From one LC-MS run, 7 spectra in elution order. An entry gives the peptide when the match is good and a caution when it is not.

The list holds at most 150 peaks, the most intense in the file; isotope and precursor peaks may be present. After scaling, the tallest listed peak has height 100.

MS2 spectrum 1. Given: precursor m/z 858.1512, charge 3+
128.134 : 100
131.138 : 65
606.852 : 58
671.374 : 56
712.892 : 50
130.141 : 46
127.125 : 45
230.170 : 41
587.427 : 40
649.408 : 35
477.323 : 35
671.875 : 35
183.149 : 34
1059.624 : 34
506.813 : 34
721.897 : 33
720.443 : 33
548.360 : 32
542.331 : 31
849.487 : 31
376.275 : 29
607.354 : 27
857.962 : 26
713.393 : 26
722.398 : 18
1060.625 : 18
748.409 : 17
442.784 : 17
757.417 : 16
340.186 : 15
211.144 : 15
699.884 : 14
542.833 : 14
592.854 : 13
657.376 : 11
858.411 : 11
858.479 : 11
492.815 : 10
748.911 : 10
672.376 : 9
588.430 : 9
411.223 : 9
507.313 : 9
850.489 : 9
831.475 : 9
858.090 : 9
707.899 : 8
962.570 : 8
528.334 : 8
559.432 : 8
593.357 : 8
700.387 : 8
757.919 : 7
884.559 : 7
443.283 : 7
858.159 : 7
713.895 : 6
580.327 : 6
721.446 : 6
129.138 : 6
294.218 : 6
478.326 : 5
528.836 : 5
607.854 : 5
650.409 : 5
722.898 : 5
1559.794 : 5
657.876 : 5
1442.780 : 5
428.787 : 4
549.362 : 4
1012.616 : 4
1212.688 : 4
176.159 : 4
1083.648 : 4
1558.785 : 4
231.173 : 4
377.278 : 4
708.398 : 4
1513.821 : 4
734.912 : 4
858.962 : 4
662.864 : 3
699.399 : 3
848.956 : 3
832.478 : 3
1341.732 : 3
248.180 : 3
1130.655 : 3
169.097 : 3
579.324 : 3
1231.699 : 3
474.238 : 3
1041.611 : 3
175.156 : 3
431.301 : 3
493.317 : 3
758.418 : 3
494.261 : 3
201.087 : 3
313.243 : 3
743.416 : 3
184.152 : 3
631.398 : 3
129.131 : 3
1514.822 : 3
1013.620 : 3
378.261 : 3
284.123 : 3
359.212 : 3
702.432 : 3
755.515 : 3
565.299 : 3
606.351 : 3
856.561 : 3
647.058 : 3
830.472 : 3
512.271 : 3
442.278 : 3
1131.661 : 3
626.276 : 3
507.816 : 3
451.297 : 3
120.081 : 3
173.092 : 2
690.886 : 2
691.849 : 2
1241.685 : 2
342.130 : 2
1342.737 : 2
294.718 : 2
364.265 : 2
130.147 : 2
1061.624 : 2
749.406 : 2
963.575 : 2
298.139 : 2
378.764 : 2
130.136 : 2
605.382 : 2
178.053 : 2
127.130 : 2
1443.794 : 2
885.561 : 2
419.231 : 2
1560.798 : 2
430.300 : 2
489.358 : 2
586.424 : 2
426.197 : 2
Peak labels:
ion	m/z
y1	376.275
y2	477.323
y3	548.360
y4	649.408
y5	720.443
y6	849.487
y7	962.570
y8	1059.624
y9	1130.655
y10	1231.699
b1	587.427
b1²⁺	294.218
b3	755.515
b3²⁺	378.261
b4	884.559
b4²⁺	442.784
b5	1012.616
b5²⁺	506.813
b6	1083.648
b6²⁺	542.331
b7	1212.688
b7²⁺	606.852
b8	1341.732
b8²⁺	671.374
b9	1442.780
b9²⁺	721.897
b10	1513.821
b10²⁺	757.417
y4-H2O	631.398
y5-H2O	702.432
y6-H2O	831.475
y8-H2O	1041.611
b8-NH3²⁺	662.864
b9-H2O²⁺	712.892
b10-H2O²⁺	748.409
a1	559.432
a4	856.561
int PA	169.097
int TA	173.092
int PI-CO	183.149
int AE	201.087
int PI	211.144
int PAE	298.139
int PIE	340.186
int APIE	411.223
int PAEQ	426.197
int PIEAT	512.271
int PAEQAE	626.276
intact tag	230.170
reporter ion	127.125
reporter ion	127.130
reporter ion	128.134
reporter ion	129.131
reporter ion	129.138
reporter ion	130.136
reporter ion	130.141
reporter ion	130.147
reporter ion	131.138
int PI-CO M+1	184.152
intact tag M+1	231.173
b1²⁺ M+1	294.718
y1 M+1	377.278
b3²⁺ M+1	378.764
b4²⁺ M+1	443.283
y2 M+1	478.326
b5²⁺ M+1	507.313
b5²⁺ M+2	507.816
b6²⁺ M+1	542.833
y3 M+1	549.362
b1 M+1	588.430
b7²⁺ M+1	607.354
b7²⁺ M+2	607.854
y4 M+1	650.409
b8²⁺ M+1	671.875
b8²⁺ M+2	672.376
b9-H2O²⁺ M+1	713.393
b9-H2O²⁺ M+2	713.895
y5 M+1	721.446
b9²⁺ M+1	722.398
b9²⁺ M+2	722.898
b10-H2O²⁺ M+1	748.911
b10-H2O²⁺ M+2	749.406
b10²⁺ M+1	757.919
b10²⁺ M+2	758.418
y6-H2O M+1	832.478
y6 M+1	850.489
b4 M+1	885.561
y7 M+1	963.575
b5 M+1	1013.620
y8 M+1	1060.625
y8 M+2	1061.624
y9 M+1	1131.661
b8 M+1	1342.737
b9 M+1	1443.794
b10 M+1	1514.822
Best match: (+229.16)-K(+229.16)PAEQAEETAPIEATATK(+229.16)
Probability correct: 99%
Intensity explained: 83%
Bond coverage: 16 of 17
Source protein: Mitochondrial intermembrane space import and assembly protein 40 (CHCHD4, Q8N4Q1)
Protein positions: 119-136
Species: Homo sapiens

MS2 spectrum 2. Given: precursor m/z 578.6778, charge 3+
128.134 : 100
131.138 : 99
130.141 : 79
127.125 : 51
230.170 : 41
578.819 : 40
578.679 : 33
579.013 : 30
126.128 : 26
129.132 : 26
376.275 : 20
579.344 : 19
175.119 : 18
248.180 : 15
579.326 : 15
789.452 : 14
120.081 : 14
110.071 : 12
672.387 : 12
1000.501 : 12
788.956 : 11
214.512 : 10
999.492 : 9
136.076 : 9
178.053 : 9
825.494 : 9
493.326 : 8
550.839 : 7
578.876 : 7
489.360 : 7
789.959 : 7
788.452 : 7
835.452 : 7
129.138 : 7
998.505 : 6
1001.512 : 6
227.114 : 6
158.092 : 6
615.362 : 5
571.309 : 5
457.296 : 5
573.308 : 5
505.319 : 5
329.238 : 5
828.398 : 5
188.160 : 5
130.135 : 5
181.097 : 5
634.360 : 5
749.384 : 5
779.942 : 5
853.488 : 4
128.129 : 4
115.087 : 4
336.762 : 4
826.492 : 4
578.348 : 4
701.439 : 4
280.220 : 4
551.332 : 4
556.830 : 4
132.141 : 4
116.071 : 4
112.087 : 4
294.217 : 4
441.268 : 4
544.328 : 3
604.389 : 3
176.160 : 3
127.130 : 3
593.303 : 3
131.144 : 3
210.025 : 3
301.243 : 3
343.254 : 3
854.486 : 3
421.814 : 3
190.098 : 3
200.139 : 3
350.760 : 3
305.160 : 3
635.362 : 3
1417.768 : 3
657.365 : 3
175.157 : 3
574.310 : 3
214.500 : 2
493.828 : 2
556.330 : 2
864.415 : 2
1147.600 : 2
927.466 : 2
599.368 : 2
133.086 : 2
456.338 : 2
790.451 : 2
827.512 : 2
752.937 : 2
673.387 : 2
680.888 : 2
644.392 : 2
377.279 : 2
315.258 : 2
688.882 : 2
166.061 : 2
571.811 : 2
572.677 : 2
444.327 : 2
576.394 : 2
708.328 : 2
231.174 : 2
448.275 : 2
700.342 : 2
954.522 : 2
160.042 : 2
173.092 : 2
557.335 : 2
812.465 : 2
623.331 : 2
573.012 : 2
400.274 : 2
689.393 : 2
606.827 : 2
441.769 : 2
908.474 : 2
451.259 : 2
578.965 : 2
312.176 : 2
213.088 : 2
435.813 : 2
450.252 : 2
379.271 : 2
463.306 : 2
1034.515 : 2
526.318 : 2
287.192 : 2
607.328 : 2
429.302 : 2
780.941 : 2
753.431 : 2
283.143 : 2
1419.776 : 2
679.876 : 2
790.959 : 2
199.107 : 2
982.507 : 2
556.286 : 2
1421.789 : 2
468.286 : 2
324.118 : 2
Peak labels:
ion	m/z
y1	376.275
y2	505.319
y3	634.360
y4	749.384
y5	864.415
y7	1034.515
y8	1147.600
b1²⁺	294.217
b2²⁺	350.760
b3²⁺	379.271
b4²⁺	435.813
b5²⁺	493.326
b6²⁺	550.839
b7²⁺	615.362
b8²⁺	679.876
precursor-H2O³⁺	572.677
precursor³⁺	578.679
intact tag	230.170
reporter ion	126.128
reporter ion	127.125
reporter ion	127.130
reporter ion	128.129
reporter ion	128.134
reporter ion	129.132
reporter ion	129.138
reporter ion	130.135
reporter ion	130.141
reporter ion	131.138
reporter ion	131.144
reporter ion M+1	132.141
intact tag M+1	231.174
y1 M+1	377.279
b5²⁺ M+1	493.828
precursor-H2O³⁺ M+1	573.012
y3 M+1	635.362
Best match: (+229.16)-K(+229.16)IGLDDEEK(+229.16)
Probability correct: 90%
Intensity explained: 51%
Bond coverage: 8 of 8
Source protein: Unconventional myosin-VI (MYO6, Q9UM54)
Protein positions: 326-334
Species: Homo sapiens

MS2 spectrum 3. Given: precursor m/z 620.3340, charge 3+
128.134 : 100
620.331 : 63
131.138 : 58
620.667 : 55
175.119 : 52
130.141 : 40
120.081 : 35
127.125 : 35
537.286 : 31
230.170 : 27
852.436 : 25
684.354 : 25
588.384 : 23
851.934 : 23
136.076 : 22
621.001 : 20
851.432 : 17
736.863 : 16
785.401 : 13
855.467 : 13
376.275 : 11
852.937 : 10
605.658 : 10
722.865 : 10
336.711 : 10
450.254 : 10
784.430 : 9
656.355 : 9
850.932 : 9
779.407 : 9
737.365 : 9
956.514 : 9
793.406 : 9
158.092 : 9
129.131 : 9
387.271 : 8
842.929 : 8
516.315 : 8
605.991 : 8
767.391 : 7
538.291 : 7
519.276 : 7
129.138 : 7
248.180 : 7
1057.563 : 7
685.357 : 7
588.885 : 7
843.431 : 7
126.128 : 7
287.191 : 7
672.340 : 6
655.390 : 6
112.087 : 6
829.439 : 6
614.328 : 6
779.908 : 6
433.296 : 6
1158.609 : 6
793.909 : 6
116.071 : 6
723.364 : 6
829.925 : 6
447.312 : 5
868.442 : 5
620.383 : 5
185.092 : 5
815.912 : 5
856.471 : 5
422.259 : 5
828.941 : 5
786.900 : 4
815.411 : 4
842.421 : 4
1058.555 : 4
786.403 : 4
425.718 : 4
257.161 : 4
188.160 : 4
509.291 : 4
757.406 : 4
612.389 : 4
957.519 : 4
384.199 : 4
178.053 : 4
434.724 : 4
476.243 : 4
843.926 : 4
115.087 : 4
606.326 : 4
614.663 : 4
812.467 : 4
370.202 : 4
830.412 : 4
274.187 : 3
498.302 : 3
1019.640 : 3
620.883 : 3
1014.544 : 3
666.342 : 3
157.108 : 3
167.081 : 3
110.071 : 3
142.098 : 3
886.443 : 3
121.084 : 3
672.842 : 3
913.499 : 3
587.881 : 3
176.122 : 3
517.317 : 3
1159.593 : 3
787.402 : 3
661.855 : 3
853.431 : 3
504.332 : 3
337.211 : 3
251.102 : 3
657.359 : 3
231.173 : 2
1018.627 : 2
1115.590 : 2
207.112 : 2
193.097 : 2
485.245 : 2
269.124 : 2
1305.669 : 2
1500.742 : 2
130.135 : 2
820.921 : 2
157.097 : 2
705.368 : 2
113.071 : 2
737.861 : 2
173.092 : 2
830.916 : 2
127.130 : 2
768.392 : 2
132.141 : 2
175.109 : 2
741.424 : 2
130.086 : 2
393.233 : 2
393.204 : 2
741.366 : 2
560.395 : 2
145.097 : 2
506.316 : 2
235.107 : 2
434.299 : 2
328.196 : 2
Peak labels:
ion	m/z
y1	175.119
y2	274.187
y3	387.271
y4	516.315
y5²⁺	336.711
y11²⁺	661.855
y12²⁺	705.368
b1	287.191
b2	450.254
b3	537.286
b4	684.354
b5	785.401
b6	886.443
b10²⁺	672.340
b11²⁺	736.863
b12²⁺	793.406
y1-H2O	157.108
y1-NH3	158.092
y2-NH3	257.161
y4-H2O	498.302
y5-NH3	655.390
y5-NH3²⁺	328.196
y6-NH3	784.430
y7-NH3	855.467
y8-NH3	956.514
y9-NH3	1057.563
y10-NH3	1158.609
y11-NH3	1305.669
b3-H2O	519.276
b4-H2O	666.342
b5-H2O	767.391
b6-H2O	868.442
a2	422.259
a3	509.291
a4	656.355
a5	757.406
precursor-H2O³⁺	614.328
precursor³⁺	620.331
int TA-CO	145.097
int TA	173.092
int SF-CO	207.112
int SF	235.107
int YS	251.102
immonium R-NH3	112.087
immonium F	120.081
immonium Y	136.076
intact tag	230.170
reporter ion	126.128
reporter ion	127.125
reporter ion	127.130
reporter ion	128.134
reporter ion	129.131
reporter ion	129.138
reporter ion	130.135
reporter ion	130.141
reporter ion	131.138
immonium F M+1	121.084
reporter ion M+1	132.141
y1 M+1	176.122
intact tag M+1	231.173
y5²⁺ M+1	337.211
y4 M+1	517.317
b3 M+1	538.291
precursor-H2O³⁺ M+1	614.663
precursor³⁺ M+1	620.667
precursor³⁺ M+2	621.001
a4 M+1	657.359
b10²⁺ M+1	672.842
b4 M+1	685.357
b11²⁺ M+1	737.365
b11²⁺ M+2	737.861
b5-H2O M+1	768.392
b5 M+1	786.403
b5 M+2	787.402
b12²⁺ M+1	793.909
y7-NH3 M+1	856.471
y8-NH3 M+1	957.519
Best match: (+229.16)-GYSFTTTAEREIVR
Probability correct: 99%
Intensity explained: 70%
Bond coverage: 11 of 13

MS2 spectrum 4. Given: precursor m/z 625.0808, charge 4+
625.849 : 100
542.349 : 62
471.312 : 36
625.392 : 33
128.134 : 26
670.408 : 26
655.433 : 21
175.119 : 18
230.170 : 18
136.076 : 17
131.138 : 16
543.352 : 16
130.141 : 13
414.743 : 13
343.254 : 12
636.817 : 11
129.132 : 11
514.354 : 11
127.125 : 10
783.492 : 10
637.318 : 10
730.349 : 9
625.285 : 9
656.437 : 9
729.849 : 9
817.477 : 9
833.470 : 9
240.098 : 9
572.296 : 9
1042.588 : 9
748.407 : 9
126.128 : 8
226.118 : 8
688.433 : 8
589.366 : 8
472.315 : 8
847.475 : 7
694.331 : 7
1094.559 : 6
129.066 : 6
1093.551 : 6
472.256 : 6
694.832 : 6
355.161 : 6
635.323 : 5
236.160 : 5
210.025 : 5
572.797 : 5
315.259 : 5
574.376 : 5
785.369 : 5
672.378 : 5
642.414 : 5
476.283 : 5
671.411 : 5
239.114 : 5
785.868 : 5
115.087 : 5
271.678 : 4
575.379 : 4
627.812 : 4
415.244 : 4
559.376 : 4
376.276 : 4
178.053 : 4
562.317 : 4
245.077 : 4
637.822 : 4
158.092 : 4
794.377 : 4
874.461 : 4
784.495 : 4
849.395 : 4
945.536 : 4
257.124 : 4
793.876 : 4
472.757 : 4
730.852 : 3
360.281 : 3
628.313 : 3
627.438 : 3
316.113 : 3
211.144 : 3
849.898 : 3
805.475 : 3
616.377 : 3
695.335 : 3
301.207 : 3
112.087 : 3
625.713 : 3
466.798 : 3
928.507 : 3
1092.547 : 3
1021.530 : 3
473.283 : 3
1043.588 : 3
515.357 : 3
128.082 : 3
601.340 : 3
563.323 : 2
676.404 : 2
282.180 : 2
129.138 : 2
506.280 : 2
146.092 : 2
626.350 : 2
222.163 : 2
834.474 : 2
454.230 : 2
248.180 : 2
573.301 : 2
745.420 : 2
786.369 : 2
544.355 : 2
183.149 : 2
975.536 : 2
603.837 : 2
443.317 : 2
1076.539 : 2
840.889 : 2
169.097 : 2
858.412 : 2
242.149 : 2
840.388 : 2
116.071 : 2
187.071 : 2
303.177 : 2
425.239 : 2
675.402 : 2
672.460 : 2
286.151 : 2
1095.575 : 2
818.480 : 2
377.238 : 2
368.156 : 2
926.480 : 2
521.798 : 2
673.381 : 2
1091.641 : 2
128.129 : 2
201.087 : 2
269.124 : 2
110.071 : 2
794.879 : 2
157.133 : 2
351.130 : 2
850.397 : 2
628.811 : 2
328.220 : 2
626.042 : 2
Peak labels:
ion	m/z
y1	175.119
y2	303.177
y4	473.283
y5	601.340
y6	672.378
y7²⁺	414.743
y8²⁺	472.256
y10²⁺	572.296
y11²⁺	636.817
y12²⁺	694.331
y13²⁺	729.849
y14²⁺	793.876
b1	343.254
b2	471.312
b3	542.349
b4	655.433
b5	783.492
y1-NH3	158.092
y2-NH3	286.151
y8-NH3	926.480
y11-H2O²⁺	627.812
y14-NH3²⁺	785.369
y15-NH3²⁺	849.395
a1	315.259
a2	443.317
a3	514.354
a4	627.438
int AD	187.071
int EA	201.087
int LQ	242.149
int DE	245.077
int QQ	257.124
int ADE	316.113
immonium R-NH3	112.087
intact tag	230.170
reporter ion	126.128
reporter ion	127.125
reporter ion	128.129
reporter ion	128.134
reporter ion	129.132
reporter ion	129.138
reporter ion	130.141
reporter ion	131.138
y7²⁺ M+1	415.244
b2 M+1	472.315
y8²⁺ M+1	472.757
a3 M+1	515.357
b3 M+1	543.352
b3 M+2	544.355
y10²⁺ M+1	572.797
y10²⁺ M+2	573.301
y11-H2O²⁺ M+1	628.313
y11-H2O²⁺ M+2	628.811
y11²⁺ M+1	637.318
y11²⁺ M+2	637.822
b4 M+1	656.437
y6 M+1	673.381
y12²⁺ M+1	694.832
y12²⁺ M+2	695.335
y13²⁺ M+1	730.349
y13²⁺ M+2	730.852
b5 M+1	784.495
y14-NH3²⁺ M+1	785.868
y14-NH3²⁺ M+2	786.369
y14²⁺ M+1	794.377
y14²⁺ M+2	794.879
y15-NH3²⁺ M+1	849.898
y15-NH3²⁺ M+2	850.397
Best match: (+229.16)-IQALQQQADEAEDRAQGLQR
Probability correct: 99%
Intensity explained: 52%
Bond coverage: 17 of 19
Source protein: Tropomyosin alpha-4 chain (TPM4, P67936)
Protein positions: 14-33
Species: Homo sapiens

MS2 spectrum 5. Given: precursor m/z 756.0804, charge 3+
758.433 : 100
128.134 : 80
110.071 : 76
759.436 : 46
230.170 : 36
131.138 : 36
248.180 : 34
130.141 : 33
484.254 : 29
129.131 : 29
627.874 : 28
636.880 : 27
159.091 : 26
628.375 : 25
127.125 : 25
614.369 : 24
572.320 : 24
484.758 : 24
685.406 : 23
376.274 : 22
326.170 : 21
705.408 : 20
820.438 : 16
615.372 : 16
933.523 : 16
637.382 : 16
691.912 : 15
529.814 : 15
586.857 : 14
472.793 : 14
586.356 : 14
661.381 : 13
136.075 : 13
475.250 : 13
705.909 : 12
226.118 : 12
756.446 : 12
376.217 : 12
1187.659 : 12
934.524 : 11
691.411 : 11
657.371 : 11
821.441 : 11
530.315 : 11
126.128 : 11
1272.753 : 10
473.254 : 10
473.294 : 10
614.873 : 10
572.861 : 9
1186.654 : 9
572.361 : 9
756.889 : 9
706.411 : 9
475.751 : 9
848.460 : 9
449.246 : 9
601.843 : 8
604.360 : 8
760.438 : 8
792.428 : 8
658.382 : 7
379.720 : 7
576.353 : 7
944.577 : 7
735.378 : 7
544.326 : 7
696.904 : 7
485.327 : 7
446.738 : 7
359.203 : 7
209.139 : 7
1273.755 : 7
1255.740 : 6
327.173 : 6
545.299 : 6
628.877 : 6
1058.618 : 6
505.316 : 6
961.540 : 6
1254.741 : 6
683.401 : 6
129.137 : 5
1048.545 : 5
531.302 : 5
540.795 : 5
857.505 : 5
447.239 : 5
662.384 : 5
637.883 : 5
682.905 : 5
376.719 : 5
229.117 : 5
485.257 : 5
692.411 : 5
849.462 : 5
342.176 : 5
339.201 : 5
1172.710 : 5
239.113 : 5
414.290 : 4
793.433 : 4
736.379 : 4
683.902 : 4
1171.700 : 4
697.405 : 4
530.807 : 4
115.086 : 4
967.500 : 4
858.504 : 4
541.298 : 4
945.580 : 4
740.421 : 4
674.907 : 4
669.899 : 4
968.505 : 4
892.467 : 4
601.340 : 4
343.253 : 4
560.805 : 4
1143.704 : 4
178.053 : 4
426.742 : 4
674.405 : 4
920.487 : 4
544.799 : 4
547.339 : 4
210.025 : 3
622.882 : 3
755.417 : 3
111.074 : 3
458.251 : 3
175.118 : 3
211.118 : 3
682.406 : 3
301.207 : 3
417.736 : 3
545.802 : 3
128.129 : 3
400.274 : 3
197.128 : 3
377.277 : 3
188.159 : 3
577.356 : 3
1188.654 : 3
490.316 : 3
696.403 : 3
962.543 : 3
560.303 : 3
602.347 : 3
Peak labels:
ion	m/z
y1	175.118
y3	359.203
y6	735.378
y7	848.460
y8	961.540
y9²⁺	545.299
y10	1186.654
b1	301.207
b2	414.290
b3	485.327
b4	614.369
b5²⁺	376.217
b6²⁺	426.742
b7	967.500
b7²⁺	484.254
b8²⁺	540.795
y3-NH3	342.176
b6-H2O²⁺	417.736
b7-H2O²⁺	475.250
int DLP	326.170
int LPQ	339.201
immonium H	110.071
immonium Y	136.075
intact tag	230.170
reporter ion	126.128
reporter ion	127.125
reporter ion	128.129
reporter ion	128.134
reporter ion	129.131
reporter ion	129.137
reporter ion	130.141
reporter ion	131.138
immonium H M+1	111.074
int DLP M+1	327.173
b5²⁺ M+1	376.719
b7-H2O²⁺ M+1	475.751
b7²⁺ M+1	484.758
b7²⁺ M+2	485.257
b8²⁺ M+1	541.298
y9²⁺ M+1	545.802
b4 M+1	615.372
y6 M+1	736.379
y7 M+1	849.462
y8 M+1	962.543
b7 M+1	968.505
y10 M+1	1187.659
y10 M+2	1188.654
Best match: (+229.16)-AIAEHTDLPQILYNVPSR
Probability correct: 90%
Intensity explained: 39%
Bond coverage: 14 of 17

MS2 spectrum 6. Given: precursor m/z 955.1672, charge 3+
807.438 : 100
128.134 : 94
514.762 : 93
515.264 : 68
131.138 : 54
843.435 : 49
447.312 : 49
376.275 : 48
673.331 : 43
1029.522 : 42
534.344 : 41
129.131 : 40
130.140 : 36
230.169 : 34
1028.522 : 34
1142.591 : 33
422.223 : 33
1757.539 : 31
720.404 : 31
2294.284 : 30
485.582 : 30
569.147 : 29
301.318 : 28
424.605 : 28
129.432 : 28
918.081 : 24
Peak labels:
ion	m/z
y1	376.275
y2	447.312
y3	534.344
y5	720.404
y6	807.438
b5	673.331
b7	843.435
b9	1028.522
intact tag	230.169
reporter ion	128.134
reporter ion	129.131
reporter ion	130.140
reporter ion	131.138
b9 M+1	1029.522
Best match: (+229.16)-AEAGDVANAILDGTDAVMLSGESAK(+229.16)
Probability correct: 45%
Close rivals: (+229.16)-AEAGDVANAIIDGTDAVMLSGESAK(+229.16) [45%]
Mass alone cannot separate the I and L versions.

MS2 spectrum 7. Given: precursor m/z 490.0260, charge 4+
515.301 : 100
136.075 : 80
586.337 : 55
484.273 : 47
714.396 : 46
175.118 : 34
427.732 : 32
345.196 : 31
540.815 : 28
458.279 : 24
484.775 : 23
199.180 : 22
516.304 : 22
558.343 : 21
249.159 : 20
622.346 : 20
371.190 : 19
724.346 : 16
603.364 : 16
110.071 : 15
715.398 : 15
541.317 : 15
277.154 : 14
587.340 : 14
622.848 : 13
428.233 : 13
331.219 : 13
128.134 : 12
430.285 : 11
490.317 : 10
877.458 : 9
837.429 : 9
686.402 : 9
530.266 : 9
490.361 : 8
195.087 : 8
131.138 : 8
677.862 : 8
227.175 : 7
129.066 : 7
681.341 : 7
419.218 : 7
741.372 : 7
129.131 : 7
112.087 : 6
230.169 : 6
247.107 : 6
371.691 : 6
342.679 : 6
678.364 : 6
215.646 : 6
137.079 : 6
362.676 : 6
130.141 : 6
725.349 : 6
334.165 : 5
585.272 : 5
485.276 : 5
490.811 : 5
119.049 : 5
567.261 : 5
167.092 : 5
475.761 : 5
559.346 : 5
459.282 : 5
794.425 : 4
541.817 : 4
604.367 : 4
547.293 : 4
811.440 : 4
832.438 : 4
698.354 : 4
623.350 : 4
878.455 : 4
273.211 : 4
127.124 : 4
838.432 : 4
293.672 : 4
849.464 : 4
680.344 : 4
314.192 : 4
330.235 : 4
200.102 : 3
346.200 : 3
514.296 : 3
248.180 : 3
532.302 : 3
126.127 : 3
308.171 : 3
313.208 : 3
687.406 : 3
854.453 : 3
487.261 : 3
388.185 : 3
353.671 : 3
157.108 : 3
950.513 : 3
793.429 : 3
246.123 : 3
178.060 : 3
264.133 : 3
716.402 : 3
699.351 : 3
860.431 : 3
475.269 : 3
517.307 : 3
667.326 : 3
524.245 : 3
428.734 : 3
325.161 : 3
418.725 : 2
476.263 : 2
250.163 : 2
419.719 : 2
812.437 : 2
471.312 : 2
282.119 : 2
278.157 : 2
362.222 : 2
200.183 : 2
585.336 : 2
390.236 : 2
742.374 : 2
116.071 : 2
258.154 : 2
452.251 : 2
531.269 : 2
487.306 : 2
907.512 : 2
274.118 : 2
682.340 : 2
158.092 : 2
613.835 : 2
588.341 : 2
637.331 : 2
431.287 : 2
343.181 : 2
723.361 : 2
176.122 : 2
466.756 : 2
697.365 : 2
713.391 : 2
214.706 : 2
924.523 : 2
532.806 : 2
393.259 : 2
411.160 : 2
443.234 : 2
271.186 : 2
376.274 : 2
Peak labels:
ion	m/z
y1	175.118
y2	331.219
y4	547.293
y5²⁺	342.679
y6	741.372
y6²⁺	371.190
y7	854.453
y7²⁺	427.732
y8²⁺	484.273
y9²⁺	540.815
y10²⁺	622.346
b1	345.196
b2	458.279
b3	515.301
b4	586.337
b5	714.396
b6	877.458
y1-H2O	157.108
y1-NH3	158.092
y2-H2O	313.208
y2-NH3	314.192
y3-NH3	443.234
y4-NH3	530.266
y5-NH3	667.326
y5-NH3²⁺	334.165
y6-H2O	723.361
y6-NH3	724.346
y6-NH3²⁺	362.676
y7-NH3	837.429
y7-H2O²⁺	418.725
y7-NH3²⁺	419.218
y8-NH3	950.513
y8-H2O²⁺	475.269
y8-NH3²⁺	475.761
y9-NH3²⁺	532.302
y10-NH3²⁺	613.835
y11-NH3²⁺	677.862
b5-NH3	697.365
b6-NH3	860.431
a2	430.285
a3	487.306
a4	558.343
a5	686.402
a6	849.464
int GA	129.066
int GH-CO	167.092
int GH	195.087
int II-CO	199.180
int AQ	200.102
int II	227.175
int YI-CO	249.159
int YI	277.154
int GHS	282.119
int IGH	308.171
int YII	390.236
int GHSE	411.160
immonium H	110.071
immonium R-NH3	112.087
immonium Y	136.075
intact tag	230.169
reporter ion	126.127
reporter ion	127.124
reporter ion	128.134
reporter ion	129.131
reporter ion	130.141
reporter ion	131.138
immonium Y M+1	137.079
y1 M+1	176.122
int II-CO M+1	200.183
int YI-CO M+1	250.163
int YI M+1	278.157
y5²⁺ M+1	343.181
b1 M+1	346.200
y6²⁺ M+1	371.691
y7-NH3²⁺ M+1	419.719
y7²⁺ M+1	428.233
y7²⁺ M+2	428.734
a2 M+1	431.287
b2 M+1	459.282
y8-NH3²⁺ M+1	476.263
y8²⁺ M+1	484.775
y8²⁺ M+2	485.276
b3 M+1	516.304
b3 M+2	517.307
y4-NH3 M+1	531.269
y9-NH3²⁺ M+1	532.806
y9²⁺ M+1	541.317
y9²⁺ M+2	541.817
a4 M+1	559.346
b4 M+1	587.340
b4 M+2	588.341
y10²⁺ M+1	622.848
y10²⁺ M+2	623.350
y11-NH3²⁺ M+1	678.364
a5 M+1	687.406
b5 M+1	715.398
b5 M+2	716.402
y6-NH3 M+1	725.349
y6 M+1	742.374
y7-NH3 M+1	838.432
b6 M+1	878.455
Best match: (+229.16)-DIGAQYIIIGHSERR
Probability correct: 99%
Intensity explained: 86%
Bond coverage: 13 of 14

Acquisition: enzyme=trypsin.